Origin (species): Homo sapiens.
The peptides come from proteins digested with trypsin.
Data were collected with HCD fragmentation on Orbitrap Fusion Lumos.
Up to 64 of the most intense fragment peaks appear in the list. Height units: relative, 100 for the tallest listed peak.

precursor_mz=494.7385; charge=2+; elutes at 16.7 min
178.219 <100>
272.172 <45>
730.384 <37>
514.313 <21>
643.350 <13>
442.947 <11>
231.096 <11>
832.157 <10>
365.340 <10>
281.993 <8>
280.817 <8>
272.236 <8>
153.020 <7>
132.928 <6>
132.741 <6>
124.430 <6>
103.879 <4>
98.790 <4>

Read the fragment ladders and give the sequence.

The uncharged mass of the precursor at m/z 494.7385 (2+) is 987.462 Da.

Starting from water plus a proton (19.018), the y series reads from the C-terminus:
y2 272.172: +253.154 = possibly P + R (order not shown)
y? 514.313: +242.141 = possibly E + L/I, or K + N (order not shown)
y? 643.350: +129.037 = E
y? 730.384: +87.034 = S
Difference between MH+ and the last y ion: 258.09 = perhaps E + E

So far the sequence reads [258.09]SE[242.141][253.154], with masses in place of the unread parts.

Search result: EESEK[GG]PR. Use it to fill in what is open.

EE weighs 258.085, for the gap of 258.09.
K[GG] weighs 242.138, for the gap of 242.141.
PR weighs 253.154, for the gap of 253.154.
Its calculated mass is 987.462 Da, and the precursor gives 987.462.

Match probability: 99%
Fragment matches: 272.172: y2 +PR | 514.313: y3 +K[GG] | 643.350: y4 +E | 730.384: y5 +S | 231.096: a2